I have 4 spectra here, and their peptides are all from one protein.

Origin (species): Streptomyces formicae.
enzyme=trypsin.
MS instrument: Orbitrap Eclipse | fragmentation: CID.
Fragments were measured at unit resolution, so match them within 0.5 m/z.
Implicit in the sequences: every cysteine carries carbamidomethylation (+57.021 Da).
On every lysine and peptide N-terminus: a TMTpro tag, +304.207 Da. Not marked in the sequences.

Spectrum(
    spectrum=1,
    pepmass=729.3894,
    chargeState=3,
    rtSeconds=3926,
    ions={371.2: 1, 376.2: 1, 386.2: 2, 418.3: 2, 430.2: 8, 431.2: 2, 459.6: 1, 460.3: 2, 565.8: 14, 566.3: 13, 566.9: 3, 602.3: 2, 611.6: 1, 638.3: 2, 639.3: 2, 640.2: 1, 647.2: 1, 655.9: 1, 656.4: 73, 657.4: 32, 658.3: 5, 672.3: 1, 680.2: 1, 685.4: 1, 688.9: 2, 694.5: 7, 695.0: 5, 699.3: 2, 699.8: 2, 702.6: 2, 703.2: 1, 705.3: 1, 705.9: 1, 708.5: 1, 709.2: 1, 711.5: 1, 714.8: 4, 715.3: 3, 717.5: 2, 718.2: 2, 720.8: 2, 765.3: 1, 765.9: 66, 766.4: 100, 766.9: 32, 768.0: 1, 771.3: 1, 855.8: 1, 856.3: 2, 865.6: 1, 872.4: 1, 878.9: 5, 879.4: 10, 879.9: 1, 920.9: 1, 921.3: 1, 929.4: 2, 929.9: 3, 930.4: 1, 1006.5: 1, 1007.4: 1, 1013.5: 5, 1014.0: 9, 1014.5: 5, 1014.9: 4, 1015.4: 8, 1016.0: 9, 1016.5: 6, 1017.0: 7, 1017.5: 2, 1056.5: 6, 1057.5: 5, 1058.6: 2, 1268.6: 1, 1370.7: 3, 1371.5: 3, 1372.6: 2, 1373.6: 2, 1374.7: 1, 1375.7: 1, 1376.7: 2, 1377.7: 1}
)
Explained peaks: y4 (430.2), y6 +PE (656.4), y10 (1056.5), b3 +ALL (602.3), b6 +CRP (1015.4), b7++ +D (565.8), b11++ (766.4), b13++ +PE (879.4), b14++ +T (929.4), y4 13C (431.2), y6 13C (657.4), y10 13C (1057.5)
Likeliest peptide: ALLCRPDALTDPETPGR (near certain, 99%)

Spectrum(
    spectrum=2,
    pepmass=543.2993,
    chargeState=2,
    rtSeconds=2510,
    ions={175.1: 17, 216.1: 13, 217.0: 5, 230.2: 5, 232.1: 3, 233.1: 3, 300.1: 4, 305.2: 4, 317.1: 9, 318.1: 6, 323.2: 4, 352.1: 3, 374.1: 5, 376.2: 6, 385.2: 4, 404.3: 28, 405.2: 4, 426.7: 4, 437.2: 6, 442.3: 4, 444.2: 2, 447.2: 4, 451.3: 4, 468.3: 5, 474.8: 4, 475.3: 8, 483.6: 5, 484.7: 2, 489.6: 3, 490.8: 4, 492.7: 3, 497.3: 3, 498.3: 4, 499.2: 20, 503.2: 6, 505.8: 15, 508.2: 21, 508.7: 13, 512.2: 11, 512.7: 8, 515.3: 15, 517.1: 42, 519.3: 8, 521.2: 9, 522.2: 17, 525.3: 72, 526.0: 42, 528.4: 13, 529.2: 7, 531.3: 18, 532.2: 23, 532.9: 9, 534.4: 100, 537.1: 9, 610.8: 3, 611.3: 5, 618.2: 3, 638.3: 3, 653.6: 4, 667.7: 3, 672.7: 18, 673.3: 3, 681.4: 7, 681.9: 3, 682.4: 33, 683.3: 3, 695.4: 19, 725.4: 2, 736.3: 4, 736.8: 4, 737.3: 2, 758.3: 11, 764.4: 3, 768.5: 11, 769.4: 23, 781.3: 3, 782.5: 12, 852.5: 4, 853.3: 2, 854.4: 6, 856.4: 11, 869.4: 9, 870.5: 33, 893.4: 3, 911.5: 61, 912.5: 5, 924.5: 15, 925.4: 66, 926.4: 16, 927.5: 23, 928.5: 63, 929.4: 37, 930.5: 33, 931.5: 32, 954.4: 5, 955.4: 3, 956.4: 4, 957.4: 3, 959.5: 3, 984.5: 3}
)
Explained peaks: y1 +R (175.1), y5 (611.3), y6 +A (682.4), b1 +V (404.3), b2 +A (475.3), b4 +GY (695.4), b5 +S (782.5), b6 +E (911.5), y3-NH3 (374.1), b5-H2O (764.4), b6-H2O (893.4), a1 (376.2), a2 (447.2), parent-H2O++ (534.4), b1 13C (405.2), y6 13C (683.3), b6 13C (912.5)
Likeliest peptide: VAGYSER (near certain, 98%)

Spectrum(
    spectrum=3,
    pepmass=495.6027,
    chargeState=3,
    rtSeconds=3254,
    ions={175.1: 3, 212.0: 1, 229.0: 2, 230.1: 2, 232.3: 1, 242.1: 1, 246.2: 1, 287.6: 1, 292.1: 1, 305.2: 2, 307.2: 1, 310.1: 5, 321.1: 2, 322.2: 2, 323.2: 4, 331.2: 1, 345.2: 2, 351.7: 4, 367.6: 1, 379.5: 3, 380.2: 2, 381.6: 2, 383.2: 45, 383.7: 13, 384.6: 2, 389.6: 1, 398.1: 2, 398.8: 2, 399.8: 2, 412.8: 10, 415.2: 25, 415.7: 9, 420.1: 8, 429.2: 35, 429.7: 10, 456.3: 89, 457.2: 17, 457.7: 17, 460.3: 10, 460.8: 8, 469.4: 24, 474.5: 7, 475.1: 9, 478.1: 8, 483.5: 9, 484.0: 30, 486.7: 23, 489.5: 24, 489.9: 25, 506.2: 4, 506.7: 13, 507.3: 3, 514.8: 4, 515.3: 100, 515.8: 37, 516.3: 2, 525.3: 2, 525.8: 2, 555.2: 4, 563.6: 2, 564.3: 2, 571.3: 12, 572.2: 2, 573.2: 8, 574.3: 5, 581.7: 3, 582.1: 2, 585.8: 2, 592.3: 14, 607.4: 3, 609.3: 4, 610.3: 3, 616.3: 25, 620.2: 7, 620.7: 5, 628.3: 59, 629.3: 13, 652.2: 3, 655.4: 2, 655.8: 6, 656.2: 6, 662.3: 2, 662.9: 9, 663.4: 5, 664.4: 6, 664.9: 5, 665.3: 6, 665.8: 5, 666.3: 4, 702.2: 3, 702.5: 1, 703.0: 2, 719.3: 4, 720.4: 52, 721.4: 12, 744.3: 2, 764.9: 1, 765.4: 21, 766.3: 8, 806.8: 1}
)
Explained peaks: y1 +R (175.1), y4 +PLA (456.3), y5 +D (571.3), y6 +G (628.3), y7 +H (765.4), y7++ (383.2), b2 +WT (592.3), b3 +Q (720.4), b4++ +H (429.2), b5++ +G (457.7), b6++ +D (515.3), b9++ +PLA (655.8), b6-NH3++ or b6-H2O++ (506.7), parent-H2O+++ (489.9), y4 13C (457.2), y5 13C (572.2), y6 13C (629.3), b3 13C (721.4), y7 13C (766.3)
Likeliest peptide: WTQHGDPLAR (near certain, 99%)

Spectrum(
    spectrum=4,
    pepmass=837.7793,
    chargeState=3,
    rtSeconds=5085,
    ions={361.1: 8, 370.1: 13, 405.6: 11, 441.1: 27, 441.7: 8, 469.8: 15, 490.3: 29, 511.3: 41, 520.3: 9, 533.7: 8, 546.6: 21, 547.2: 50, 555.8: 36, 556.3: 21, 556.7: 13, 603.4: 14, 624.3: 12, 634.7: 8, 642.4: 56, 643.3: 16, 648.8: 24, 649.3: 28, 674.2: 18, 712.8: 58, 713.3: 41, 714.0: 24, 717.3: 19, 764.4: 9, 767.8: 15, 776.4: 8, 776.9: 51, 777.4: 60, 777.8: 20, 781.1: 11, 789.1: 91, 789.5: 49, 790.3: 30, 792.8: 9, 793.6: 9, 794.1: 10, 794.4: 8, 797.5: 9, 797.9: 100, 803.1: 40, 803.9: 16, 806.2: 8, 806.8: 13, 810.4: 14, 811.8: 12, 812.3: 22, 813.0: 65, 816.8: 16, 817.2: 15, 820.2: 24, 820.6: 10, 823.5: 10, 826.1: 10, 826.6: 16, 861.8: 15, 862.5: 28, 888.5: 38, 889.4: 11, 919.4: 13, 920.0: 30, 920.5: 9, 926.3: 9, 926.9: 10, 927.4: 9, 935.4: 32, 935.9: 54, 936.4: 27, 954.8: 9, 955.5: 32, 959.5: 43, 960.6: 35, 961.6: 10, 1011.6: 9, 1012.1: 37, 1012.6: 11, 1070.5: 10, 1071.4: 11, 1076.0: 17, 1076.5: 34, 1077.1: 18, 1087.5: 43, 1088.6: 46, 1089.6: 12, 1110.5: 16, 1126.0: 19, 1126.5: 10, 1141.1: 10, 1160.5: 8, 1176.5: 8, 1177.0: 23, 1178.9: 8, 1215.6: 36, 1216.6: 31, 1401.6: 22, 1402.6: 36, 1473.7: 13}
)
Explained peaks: y3 +VSR (361.1), y4 +E (490.3), y5 +L (603.4), y6 +A (674.2), y7 +D (789.5), y8 +V (888.5), y9 +A (959.5), y10 +Q (1087.5), y11 +Q (1215.6), y12 +W (1401.6), y18++ (935.9), b3 +LSH (642.4), b5 +PA (810.4), b6++ +A (441.7), b7++ +G (469.8), b8++ +T (520.3), b9++ +A (555.8), b10++ +W (649.3), b11++ +Q (712.8), b12++ +Q (777.4), b15++ +AVD (920.0), b18++ +ALE (1076.5), y10-NH3 (1070.5), b3-H2O (624.3), b17++ or a8 (1011.6), b3 13C (643.3), y7 13C (790.3), y8 13C (889.4), y11 13C (1216.6)
Likeliest peptide: LSHPAAGTAWQQAVDALEVSR (near certain, 99%)

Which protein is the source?
Tetratricopeptide repeat protein (KY5_5618c, A0A291QGJ7).

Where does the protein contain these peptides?
VAGYSER (126-132), WTQHGDPLAR (276-285), LSHPAAGTAWQQAVDALEVSR (476-496), ALLCRPDALTDPETPGR (551-567).

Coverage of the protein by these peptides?
Coverage: 55 of 1070 residues, 5%.